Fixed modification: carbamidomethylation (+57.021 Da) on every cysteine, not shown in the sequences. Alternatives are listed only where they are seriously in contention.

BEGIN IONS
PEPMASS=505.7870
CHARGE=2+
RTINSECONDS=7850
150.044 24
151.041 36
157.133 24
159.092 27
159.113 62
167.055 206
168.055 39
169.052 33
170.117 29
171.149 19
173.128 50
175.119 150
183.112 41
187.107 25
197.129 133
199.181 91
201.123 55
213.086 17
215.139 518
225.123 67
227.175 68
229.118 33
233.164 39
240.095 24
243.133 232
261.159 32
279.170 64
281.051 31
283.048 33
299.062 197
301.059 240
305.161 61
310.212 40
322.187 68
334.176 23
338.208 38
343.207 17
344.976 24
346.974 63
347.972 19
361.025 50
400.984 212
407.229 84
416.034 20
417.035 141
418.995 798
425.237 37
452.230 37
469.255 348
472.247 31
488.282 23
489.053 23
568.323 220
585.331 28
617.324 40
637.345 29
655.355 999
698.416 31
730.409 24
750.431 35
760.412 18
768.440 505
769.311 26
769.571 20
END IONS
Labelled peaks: 175.119 y1 +R; 322.187 y2 +F; 469.255 y3 +F; 568.323 y4 +V; 655.355 y5 +S; 768.440 y6 +I; 243.133 b2 +EL; 305.161 y2-NH3; 452.230 y3-NH3; 637.345 y5-H2O; 750.431 y6-H2O; 225.123 b2-H2O; 338.208 b3-H2O; 425.237 b4-H2O; 215.139 a2; 159.113 internal SV-CO; 173.128 internal IS-CO; 183.112 internal IS-H2O; 187.107 internal SV; 199.181 internal LI-CO; 201.123 internal IS; 227.175 internal LI; 334.176 internal SVF
ID: ELISVFFR, firm, 99%
Modifications: none; Formula: C49H75N11O12; Monoisotopic mass: 1009.5597 Da; Mass error: -0.2 ppm; Matched intensity: 56%; Backbone bonds with an ion: 6 of 7; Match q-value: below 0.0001; From protein: Glycoside hydrolase family 57 N-terminal domain-containing protein (aq_720, O66934); Taxon: Aquifex aeolicus; Residues whose order the peaks leave open: E1-L2

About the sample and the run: Source species: Aquifex aeolicus. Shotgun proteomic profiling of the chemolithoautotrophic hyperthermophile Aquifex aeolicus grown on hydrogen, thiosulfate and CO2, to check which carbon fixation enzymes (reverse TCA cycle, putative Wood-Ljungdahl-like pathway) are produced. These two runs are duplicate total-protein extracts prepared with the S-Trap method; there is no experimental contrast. The sample: strain: VF5; material: cells; medium: SME mineral medium with thiosulfate under H2/CO2; time: late exponential phase; extract: total protein extract (5% SDS), S-Trap digestion. The protein sample was treated with trypsin for digestion. Instrument = Q Exactive; fragmentation = HCD.